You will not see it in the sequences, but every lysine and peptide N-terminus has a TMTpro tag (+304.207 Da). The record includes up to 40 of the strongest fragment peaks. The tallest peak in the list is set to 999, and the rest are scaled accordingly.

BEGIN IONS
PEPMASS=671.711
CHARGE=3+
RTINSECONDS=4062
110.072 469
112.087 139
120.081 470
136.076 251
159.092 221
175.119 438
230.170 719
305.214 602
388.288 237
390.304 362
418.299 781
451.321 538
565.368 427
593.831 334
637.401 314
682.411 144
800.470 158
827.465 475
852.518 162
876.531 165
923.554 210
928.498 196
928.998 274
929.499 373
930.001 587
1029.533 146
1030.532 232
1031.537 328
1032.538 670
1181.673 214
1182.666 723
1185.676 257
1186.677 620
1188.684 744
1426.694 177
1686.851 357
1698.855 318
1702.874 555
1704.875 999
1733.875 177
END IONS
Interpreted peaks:
  112.087 R-NH3 immonium
  120.081 F immonium
  136.076 Y immonium
  159.092 W immonium
  305.214 whole tag
  390.304 a1
  418.299 b1
  451.321 y1
  565.368 b2
  593.831 y6++
  637.401 y2
  800.470 y3
  827.465 b4
Shortlist:
  LFFDTERYWK (high)
Explained intensity: 33%
Backbone bonds with an ion: 6 of 9
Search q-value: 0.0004
Apparently also in the isolation window: YLTVAAVFR (2+), giving y1 175.119, b3 682.411, b5 852.518, y8 876.531, b6 923.554

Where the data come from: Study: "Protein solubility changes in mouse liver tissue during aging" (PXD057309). Taxonomy: Mus musculus. The sample: run type: fraction series; material: liver; fraction: 15. Digestion enzyme: trypsin. Tandem mass spectra were obtained on Orbitrap Exploris 480 by means of HCD fragmentation.